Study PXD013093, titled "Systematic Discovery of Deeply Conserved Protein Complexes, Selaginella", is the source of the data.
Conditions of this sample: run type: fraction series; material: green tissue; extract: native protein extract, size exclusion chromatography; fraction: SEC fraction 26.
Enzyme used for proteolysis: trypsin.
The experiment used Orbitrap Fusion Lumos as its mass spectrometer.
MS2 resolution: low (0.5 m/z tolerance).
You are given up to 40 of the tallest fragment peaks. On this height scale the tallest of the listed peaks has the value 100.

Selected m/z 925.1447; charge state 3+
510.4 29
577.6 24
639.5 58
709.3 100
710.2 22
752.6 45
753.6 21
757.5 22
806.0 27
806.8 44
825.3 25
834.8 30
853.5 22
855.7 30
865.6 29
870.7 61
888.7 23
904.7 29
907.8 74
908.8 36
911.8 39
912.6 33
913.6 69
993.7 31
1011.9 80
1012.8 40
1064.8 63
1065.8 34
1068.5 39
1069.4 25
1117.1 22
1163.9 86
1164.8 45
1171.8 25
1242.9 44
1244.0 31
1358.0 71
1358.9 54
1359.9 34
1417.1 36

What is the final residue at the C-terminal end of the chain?
Lysine [K].

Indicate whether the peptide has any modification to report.
Nope.

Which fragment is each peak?
510.4 (y4) | 639.5 (y5) | 709.3 (y13(2+)) | 752.6 (y6) | 753.6 (y6 iso1) | 757.5 (b7) | 806.0 (b16(2+)) | 853.5 (b8-17) | 855.7 (b17(2+)) | 865.6 (y7) | 870.7 (b8) | 993.7 (y8) | 1011.9 (b20(2+)) | 1064.8 (y9) | 1065.8 (y9 iso1) | 1068.5 (b21(2+)) | 1163.9 (y10) | 1164.8 (y10 iso1) | 1171.8 (b11) | 1242.9 (b12) | 1244.0 (b12 iso1) | 1358.0 (b13) | 1358.9 (b13 iso1) | 1417.1 (y13)

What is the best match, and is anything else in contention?
#1 QLDDLGDISTLADPGVVAQLIEFTDK: high, 99%